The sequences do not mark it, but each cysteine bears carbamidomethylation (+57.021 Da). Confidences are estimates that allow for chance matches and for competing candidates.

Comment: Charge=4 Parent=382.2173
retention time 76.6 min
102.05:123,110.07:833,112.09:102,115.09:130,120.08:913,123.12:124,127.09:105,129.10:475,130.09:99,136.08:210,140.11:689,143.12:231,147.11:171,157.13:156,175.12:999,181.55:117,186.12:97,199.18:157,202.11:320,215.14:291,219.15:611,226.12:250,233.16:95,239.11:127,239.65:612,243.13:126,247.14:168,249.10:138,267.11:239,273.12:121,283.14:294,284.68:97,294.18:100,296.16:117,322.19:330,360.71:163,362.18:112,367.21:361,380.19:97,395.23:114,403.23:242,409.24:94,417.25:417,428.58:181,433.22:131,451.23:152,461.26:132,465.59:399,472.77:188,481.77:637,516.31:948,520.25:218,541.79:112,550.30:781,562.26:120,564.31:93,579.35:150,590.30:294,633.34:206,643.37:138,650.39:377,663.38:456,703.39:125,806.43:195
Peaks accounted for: 175.12: y1+ +R, 239.65: y3++ +FR, 360.71: y5++ +IE, 417.25: y6++ +L, 481.77: y7++ +E, 550.30: y8++ +H, 367.21: y8+++, 428.58: y9+++ +K[Propionyl], 243.13: b2+ +LE, 564.31: b4+ +K[Propionyl]H, 806.43: b6+ +EL, 461.26: y3-NH3+, 590.30: y4-NH3+, 703.39: y5-NH3+, 472.77: y7-H2O++, 541.79: y8-NH3++, 409.24: b3-H2O+, 215.14: a2+, 239.11: HE-CO internal, 249.10: HE-H2O internal, 267.11: HE internal, 322.19: K[Propionyl]H internal, 362.18: HEL-H2O internal, 380.19: HEL internal, 433.22: EFR internal, 451.23: EK[Propionyl]H internal, 102.05: immonium E, 110.07: immonium H, 112.09: immonium R-NH3, 120.08: immonium F
ID: LEK[Propionyl]HELIEFRR
Estimated probability: 90%
Calculated monoisotopic mass: 1524.8413 Da | Mass error: -0.8 ppm | Backbone bonds with an ion: 7 of 10 | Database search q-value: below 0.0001 | Source protein: Clathrin heavy chain 1 (CLTC, Q00610) | Position in protein: 1499-1509 | Precursor neutral mass: 1524.840 Da

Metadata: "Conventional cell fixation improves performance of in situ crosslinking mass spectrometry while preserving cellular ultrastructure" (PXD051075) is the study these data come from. Species in the dataset: Escherichia coli and Homo sapiens. The sample: strain: A549; material: cells; treatment: 4% formaldehyde fixation; dose: 1 mM labeling reagent; time: 30 min labeling; medium: Ham's F-12K with 10% FBS. Proteolysis: trypsin. Spectra were acquired by HCD fragmentation; the instrument was Orbitrap Eclipse.